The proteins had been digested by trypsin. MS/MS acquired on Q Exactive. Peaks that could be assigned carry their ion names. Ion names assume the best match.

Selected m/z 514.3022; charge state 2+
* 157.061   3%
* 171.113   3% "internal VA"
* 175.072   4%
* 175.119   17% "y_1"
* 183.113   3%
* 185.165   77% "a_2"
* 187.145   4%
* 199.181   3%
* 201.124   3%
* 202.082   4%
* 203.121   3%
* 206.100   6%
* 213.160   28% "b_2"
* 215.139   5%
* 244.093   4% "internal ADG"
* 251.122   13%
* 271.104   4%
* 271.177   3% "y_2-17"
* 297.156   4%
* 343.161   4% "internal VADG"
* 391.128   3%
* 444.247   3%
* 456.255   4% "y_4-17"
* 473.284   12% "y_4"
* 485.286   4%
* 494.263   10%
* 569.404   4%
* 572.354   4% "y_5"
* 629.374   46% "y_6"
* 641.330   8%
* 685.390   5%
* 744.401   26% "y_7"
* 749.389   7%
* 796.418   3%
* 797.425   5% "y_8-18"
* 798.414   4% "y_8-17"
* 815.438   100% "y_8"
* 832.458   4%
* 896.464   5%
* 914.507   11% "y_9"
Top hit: LVADGVNALR
How sure: high
PTMs: none; Chemical formula: C44H78N14O14; Bonds covered: 7 of 9; Measured neutral mass: 1026.590 Da; Stretches of unproven order: N7-L9